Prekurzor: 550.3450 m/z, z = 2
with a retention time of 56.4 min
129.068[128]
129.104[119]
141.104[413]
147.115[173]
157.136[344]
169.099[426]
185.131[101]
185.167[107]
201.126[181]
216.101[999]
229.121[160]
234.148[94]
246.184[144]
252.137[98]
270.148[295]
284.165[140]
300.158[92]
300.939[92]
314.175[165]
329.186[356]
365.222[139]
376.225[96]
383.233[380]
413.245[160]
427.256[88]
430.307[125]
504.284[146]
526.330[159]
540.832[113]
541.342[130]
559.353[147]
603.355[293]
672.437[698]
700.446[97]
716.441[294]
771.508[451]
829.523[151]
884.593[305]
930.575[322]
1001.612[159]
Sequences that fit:
* TNLVLEAIVK: 0.99
Formula: C50H90N12O15
Bond coverage: 7 of 9
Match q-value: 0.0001
Precursor neutral mass: 1098.675 Da
Assignments: {"147.115": "y1", "246.184": "y2", "430.307": "y4", "559.353": "y5", "672.437": "y6", "771.508": "y7", "884.593": "y8", "216.101": "b2", "329.186": "b3", "541.342": "b5", "129.104": "y1-H2O", "314.175": "int. LEA", "413.245": "int. VLEA"}

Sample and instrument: The sample: material: bacterial cells; medium: meat simulation medium; time: exponential growth phase. The proteins had been digested by trypsin. Setup: Q Exactive HF-X, HCD.